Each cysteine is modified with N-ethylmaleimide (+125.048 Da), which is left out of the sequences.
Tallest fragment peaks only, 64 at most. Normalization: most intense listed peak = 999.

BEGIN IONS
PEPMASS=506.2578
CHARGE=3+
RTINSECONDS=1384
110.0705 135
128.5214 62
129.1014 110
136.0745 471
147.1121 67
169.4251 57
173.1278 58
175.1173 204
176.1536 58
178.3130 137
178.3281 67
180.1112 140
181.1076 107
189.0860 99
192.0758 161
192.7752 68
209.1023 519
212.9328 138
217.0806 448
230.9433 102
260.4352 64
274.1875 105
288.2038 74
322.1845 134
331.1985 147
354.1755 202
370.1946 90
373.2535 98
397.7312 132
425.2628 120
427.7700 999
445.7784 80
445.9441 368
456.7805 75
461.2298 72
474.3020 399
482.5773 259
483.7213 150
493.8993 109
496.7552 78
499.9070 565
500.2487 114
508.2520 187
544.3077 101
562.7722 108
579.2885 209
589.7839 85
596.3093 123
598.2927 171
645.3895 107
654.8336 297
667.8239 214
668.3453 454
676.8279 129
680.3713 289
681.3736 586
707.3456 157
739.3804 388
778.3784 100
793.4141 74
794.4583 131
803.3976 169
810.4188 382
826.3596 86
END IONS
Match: AHLADAQAANEHLR - confident
Modified residues: none
Calculated monoisotopic mass: 1515.7542 Da
Mass error: -1.8 ppm
Share of listed intensity explained: 37%
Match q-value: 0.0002
Measured neutral mass: 1515.752 Da
Interpreted peaks: 110.0705 -> H immonium | 175.1173 -> y1 | 181.1076 -> a2 | 209.1023 -> b2 | 288.2038 -> y2 | 322.1845 -> b3 | 354.1755 -> b7^2 | 370.1946 -> y6^2 | 425.2628 -> y3 | 461.2298 -> y8-NH3^2 | 482.5773 -> y13^3 | 500.2487 -> precursor-H2O^3 | 508.2520 -> b5 | 562.7722 -> y10^2 | 579.2885 -> b6 | 589.7839 -> y11-NH3^2 | 598.2927 -> y11^2 | 654.8336 -> y12^2 | 668.3453 -> y5 | 707.3456 -> b7 | 739.3804 -> y6 | 778.3784 -> b8 | 810.4188 -> y7

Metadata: Species listed for the study: Yarrowia lipolytica and Rhodotorula toruloides. The sample: strain: IFO0880; material: cells; method: label-free data-dependent acquisition, Orbitrap Fusion Lumos. enzyme=trypsin. The data were collected using HCD fragmentation.